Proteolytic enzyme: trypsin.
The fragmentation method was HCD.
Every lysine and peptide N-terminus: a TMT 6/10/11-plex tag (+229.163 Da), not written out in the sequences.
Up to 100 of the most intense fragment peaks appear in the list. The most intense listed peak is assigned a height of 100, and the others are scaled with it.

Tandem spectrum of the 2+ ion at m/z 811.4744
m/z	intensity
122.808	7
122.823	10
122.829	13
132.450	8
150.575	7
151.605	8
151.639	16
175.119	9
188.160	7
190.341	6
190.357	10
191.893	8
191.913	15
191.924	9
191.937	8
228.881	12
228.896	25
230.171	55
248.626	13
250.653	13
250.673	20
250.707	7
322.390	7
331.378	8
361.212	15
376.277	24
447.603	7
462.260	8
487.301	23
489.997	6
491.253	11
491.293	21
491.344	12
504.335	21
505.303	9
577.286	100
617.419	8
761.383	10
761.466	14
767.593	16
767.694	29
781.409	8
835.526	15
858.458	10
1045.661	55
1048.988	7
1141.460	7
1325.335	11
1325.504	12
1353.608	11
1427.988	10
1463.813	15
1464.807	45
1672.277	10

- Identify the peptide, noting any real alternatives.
  MTDPIAFLQK
Probability: 0.99
Next best: n/a

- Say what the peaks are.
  {"y1": 376.28, "y2": 504.34, "y3": 617.42, "y5": 835.53, "y7": 1045.66, "b1": 361.21, "b2": 462.26, "b3": 577.29, "b6": 858.46, "cleaved tag": 230.17}

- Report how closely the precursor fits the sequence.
  The expected m/z is 811.4730, making the error +1.7 ppm.

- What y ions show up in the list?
  y1, y2, y3, y5 and y7.